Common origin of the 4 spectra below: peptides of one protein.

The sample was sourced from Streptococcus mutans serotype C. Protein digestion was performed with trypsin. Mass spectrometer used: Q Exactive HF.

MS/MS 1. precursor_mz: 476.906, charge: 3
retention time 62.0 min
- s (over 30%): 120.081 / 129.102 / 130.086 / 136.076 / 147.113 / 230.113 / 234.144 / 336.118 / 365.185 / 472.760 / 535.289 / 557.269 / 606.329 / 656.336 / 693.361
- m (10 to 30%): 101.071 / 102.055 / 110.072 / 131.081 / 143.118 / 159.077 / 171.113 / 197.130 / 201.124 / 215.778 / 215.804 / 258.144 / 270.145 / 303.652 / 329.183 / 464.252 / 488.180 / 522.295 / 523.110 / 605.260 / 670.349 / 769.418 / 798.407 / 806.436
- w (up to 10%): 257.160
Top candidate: YGDSTVLSAAVMSK
Probability correct: 99%
Explained peaks: immonium Y at 136.076, y1-H2O at 129.102, y7 at 693.361, y3 at 365.185, y1 at 147.113, y5 at 535.289, y2 at 234.144, y1-NH3 at 130.086, int(SAA) at 230.113, y6 at 606.329, b3 at 336.118, y4 at 464.252, int(SA) at 159.077, int(SAAV) at 329.183, b6-H2O at 605.260, int(AV-CO) at 143.118, int(SA-CO) at 131.081, int(TV) at 201.124, int(AV) at 171.113, y8 at 806.436

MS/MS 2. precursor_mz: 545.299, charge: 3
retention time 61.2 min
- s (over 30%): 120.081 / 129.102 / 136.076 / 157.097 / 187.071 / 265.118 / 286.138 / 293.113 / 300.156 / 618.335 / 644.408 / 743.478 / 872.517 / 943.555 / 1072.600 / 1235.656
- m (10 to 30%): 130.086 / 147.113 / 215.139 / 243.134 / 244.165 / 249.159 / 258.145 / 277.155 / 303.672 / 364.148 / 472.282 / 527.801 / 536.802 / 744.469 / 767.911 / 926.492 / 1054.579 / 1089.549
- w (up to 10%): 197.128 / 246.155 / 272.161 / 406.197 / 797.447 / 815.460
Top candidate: VGEIYEAEVVRIEK
Probability correct: 99%
Explained peaks: y8 at 943.555, immonium Y at 136.076, y9 at 1072.600, a2 at 129.102, b2 at 157.097, y10 at 1235.656, y6 at 743.478, y7 at 872.517, b3 at 286.138, y5 at 644.408, int(GEI) at 300.156, int(YE-CO) at 265.118, y10++ at 618.335, int(YE) at 293.113, int(GE) at 187.071, y1 at 147.113, int(IY-CO) at 249.159, int(EI-CO) at 215.139, y1-NH3 at 130.086, y13++ at 767.911, a3 at 258.145, y9-H2O at 1054.579, int(IY) at 277.155, int(YEA) at 364.148, y9++ at 536.802, y8++ at 472.282, b10 at 1089.549, y9-H2O++ at 527.801, int(EI) at 243.134, int(EIY) at 406.197

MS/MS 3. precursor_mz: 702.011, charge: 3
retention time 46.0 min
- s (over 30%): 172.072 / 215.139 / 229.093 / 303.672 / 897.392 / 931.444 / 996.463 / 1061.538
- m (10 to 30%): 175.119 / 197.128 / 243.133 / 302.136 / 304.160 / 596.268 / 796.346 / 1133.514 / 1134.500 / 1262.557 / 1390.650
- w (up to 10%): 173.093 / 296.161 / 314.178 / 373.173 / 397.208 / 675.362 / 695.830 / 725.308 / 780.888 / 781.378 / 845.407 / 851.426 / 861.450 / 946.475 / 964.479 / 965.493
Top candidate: EIATEAVKEHVTAEYEER
Probability correct: 99%
Explained peaks: a2 at 215.139, y7 at 897.392, y8 at 996.463, y16++ at 931.444, y9 at 1133.514, y6 at 796.346, b2 at 243.133, y10 at 1262.557, int(ATE) at 302.136, y1 at 175.119, y4 at 596.268, y2 at 304.160, y11 at 1390.650, y11++ at 695.830, int(ATEA) at 373.173, y13++ at 780.888, int(AT) at 173.093, y5 at 725.308, y14++ at 845.407, b3-H2O at 296.161, b4-H2O at 397.208

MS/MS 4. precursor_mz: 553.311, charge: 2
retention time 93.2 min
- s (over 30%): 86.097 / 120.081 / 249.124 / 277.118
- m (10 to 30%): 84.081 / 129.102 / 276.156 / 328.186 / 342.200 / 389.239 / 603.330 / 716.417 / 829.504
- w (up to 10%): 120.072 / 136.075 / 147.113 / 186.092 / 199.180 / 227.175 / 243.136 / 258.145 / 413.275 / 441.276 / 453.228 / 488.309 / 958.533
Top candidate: FEILDVIEK
Probability correct: 99%
Explained peaks: immonium F at 120.081, immonium L/I at 86.097, a2 at 249.124, b2 at 277.118, y7 at 829.504, y6 at 716.417, int(LDV) at 328.186, y1-H2O at 129.102, y5 at 603.330, int(ILD) at 342.200, y3 at 389.239, immonium K-NH3 at 84.081, y2 at 276.156, y1 at 147.113, int(IL-CO) at 199.180, y2-H2O at 258.145, y4 at 488.309, int(IL) at 227.175, y8 at 958.533, int(EI) at 243.136

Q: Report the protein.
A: Polyribonucleotide nucleotidyltransferase (pnp, Q8DWB2).

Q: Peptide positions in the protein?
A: YGDSTVLSAAVMSK (34-47), EIATEAVKEHVTAEYEER (265-282), FEILDVIEK (534-542), VGEIYEAEVVRIEK (624-637).

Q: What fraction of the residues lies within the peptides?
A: The coverage comes to 55 of 730 residues, or 8%.